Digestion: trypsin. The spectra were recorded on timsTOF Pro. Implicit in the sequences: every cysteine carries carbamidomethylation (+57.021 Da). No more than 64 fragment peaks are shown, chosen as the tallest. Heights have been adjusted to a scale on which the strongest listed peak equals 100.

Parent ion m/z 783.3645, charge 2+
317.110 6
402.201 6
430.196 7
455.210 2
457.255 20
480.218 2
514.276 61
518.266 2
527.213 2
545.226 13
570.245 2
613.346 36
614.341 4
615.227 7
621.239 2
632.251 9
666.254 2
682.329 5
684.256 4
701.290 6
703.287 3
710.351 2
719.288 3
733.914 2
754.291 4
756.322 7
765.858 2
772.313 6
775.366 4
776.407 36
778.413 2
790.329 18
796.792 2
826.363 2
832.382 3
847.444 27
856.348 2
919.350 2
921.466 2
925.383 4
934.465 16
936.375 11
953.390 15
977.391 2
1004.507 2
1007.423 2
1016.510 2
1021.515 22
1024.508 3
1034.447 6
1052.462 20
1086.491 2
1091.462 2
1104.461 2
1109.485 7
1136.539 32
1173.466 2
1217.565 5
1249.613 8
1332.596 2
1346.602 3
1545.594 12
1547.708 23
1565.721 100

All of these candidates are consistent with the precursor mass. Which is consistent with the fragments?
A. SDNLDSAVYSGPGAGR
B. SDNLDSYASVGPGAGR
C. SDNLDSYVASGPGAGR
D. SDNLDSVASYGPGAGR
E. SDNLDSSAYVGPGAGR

Pick E, SDNLDSSAYVGPGAGR.

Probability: 99%
Annotation: {"precursor": 1565.721, "y6": 514.276, "y8": 776.407, "y7": 613.346, "y12": 1136.539, "y9": 847.444, "y11": 1021.515, "y5": 457.255, "b10": 1052.462, "b8": 790.329, "y10": 934.465, "b9": 953.390, "b5": 545.226, "b9-NH3": 936.375, "b6": 632.251, "y13": 1249.613, "b4": 430.196, "b11": 1109.485, "b6-NH3": 615.227, "b10-H2O": 1034.447, "b8-H2O": 772.313, "b3": 317.110, "a4": 402.201, "b7-H2O": 701.290, "y14++": 682.329, "b7": 719.288, "b5-H2O": 527.213, "b11-H2O": 1091.462}